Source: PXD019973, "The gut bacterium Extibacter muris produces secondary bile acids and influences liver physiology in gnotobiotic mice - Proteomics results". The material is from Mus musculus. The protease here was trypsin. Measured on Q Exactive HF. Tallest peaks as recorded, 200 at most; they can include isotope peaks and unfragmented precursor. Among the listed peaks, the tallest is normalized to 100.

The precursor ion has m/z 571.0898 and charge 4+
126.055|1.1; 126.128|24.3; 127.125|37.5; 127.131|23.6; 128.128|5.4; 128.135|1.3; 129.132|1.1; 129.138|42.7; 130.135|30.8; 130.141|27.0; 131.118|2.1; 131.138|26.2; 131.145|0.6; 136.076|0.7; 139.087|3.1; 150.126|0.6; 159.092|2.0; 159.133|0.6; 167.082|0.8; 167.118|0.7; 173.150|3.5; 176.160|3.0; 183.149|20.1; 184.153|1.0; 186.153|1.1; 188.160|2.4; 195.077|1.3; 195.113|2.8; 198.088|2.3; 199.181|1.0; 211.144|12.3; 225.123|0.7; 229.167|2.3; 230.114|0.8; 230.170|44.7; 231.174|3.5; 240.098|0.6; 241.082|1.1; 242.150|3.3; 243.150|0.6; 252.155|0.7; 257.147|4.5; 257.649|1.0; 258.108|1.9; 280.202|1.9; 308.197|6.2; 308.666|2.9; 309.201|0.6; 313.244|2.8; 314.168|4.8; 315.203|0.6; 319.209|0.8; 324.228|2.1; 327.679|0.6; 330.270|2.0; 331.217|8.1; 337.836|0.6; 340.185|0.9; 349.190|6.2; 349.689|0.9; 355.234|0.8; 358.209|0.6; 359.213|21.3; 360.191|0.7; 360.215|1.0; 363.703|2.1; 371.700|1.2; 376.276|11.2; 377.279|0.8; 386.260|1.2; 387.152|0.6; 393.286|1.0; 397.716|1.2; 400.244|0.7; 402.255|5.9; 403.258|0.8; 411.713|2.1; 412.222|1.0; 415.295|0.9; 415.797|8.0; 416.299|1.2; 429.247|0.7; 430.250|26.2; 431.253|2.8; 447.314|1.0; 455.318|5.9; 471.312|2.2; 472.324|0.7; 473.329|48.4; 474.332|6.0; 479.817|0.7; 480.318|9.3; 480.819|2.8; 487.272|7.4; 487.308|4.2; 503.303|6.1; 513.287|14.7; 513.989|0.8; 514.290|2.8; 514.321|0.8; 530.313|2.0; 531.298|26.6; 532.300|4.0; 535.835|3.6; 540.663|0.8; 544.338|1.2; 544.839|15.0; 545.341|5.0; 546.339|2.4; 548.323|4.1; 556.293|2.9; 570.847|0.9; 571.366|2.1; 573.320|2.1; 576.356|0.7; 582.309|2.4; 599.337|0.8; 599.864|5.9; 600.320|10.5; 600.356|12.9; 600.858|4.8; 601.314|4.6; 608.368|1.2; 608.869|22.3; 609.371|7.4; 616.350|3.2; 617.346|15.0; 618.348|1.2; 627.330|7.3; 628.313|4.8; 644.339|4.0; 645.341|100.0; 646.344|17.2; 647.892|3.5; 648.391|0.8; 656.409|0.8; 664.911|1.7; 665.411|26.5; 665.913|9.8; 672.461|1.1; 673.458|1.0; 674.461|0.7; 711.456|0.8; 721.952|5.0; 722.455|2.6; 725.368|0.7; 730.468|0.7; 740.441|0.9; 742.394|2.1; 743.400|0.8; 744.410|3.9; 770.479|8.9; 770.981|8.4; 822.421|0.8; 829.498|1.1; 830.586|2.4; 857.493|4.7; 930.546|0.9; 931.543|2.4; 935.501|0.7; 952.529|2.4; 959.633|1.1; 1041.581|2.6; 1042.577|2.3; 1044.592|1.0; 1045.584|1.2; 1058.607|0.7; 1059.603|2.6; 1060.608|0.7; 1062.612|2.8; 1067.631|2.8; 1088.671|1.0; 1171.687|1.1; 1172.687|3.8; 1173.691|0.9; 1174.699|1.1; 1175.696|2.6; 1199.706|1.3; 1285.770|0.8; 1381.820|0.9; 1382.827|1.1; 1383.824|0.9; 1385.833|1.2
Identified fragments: 376.276: y1+ +K[TMT6plex], 473.329: y2+ +P, 830.586: y3+ +K[TMT6plex], 415.797: y3++, 959.633: y4+ +E, 480.318: y4++, 1088.671: y5+ +E, 544.839: y5++, 608.869: y6++ +Q, 665.411: y7++ +I, 721.952: y8++ +I, 770.479: y9++ +P, 513.989: y9+++, 359.213: b1+ +[TMT6plex]-E, 430.250: b2+ +A, 531.298: b3+ +T, 645.341: b4+ +N, 742.394: b5+ +P, 952.529: b7+ +PI, 455.318: y2-H2O+, 471.312: y4-H2O++, 535.835: y5-H2O++, 1199.706: y6-NH3+, 599.864: y6-H2O++, 600.356: y6-NH3++, 656.409: y7-H2O++, 513.287: b3-H2O+, 627.330: b4-H2O+, 628.313: b4-NH3+, 725.368: b5-NH3+, 822.421: b6-NH3+, 935.501: b7-NH3+, 331.217: a1+, 402.255: a2+, 503.303: a3+, 617.346: a4+, 167.118: PP-CO internal, 183.149: PI-CO internal, 195.113: PP internal, 211.144: PI internal, 230.114: QE-CO internal, 240.098: QE-H2O internal, 242.150: IQ internal, 258.108: QE internal, 308.197: PPI internal, 324.228: PII internal, 355.234: IIQ internal, 387.152: QEE internal, 487.308: EK[TMT6plex] internal, 616.350: EEK[TMT6plex] internal, 744.410: QEEK[TMT6plex] internal, 230.170: tag ion, 126.128: tag reporter, 127.125: tag reporter, 127.131: tag reporter, 128.128: tag reporter, 128.135: tag reporter, 129.132: tag reporter, 129.138: tag reporter, 130.135: tag reporter, 130.141: tag reporter, 131.138: tag reporter, 131.145: tag reporter, 184.153: PI-CO internal 13C, 231.174: tag ion 13C, 309.201: PPI internal 13C, 360.215: b1+ 13C, 377.279: y1+ 13C, 403.258: a2+ 13C, 416.299: y3++ 13C, 431.253: b2+ 13C, 474.332: y2+ 13C, 480.819: y4++ 13C, 514.290: b3-H2O+ 13C, 514.321: y9+++ 13C, 532.300: b3+ 13C, 545.341: y5++ 13C, 600.858: y6-NH3++ 13C, 609.371: y6++ 13C, 618.348: a4+ 13C, 646.344: b4+ 13C, 665.913: y7++ 13C, 722.455: y8++ 13C, 743.400: b5+ 13C, 770.981: y9++ 13C
Putative peptide: [TMT6plex]-EATNPPIIQEEK[TMT6plex]PK[TMT6plex]
Probability: 99%
Modified residues: a TMT 6/10/11-plex tag on the N-terminus, a TMT 6/10/11-plex tag on K12 and a TMT 6/10/11-plex tag on K14 | Elemental formula: C94[13C]12H176N21[15N]3O30 | Precursor mass error: +0.1 ppm | Intensity explained: 83% | Backbone bonds with an ion: 13 of 13 | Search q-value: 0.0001 | Protein: Protein disulfide-isomerase A3 (Pdia3, P27773) | Position in protein: 483-496 | Taxon: Mus musculus | Neutral mass: 2280.330 Da | Residues whose order the peaks leave open: none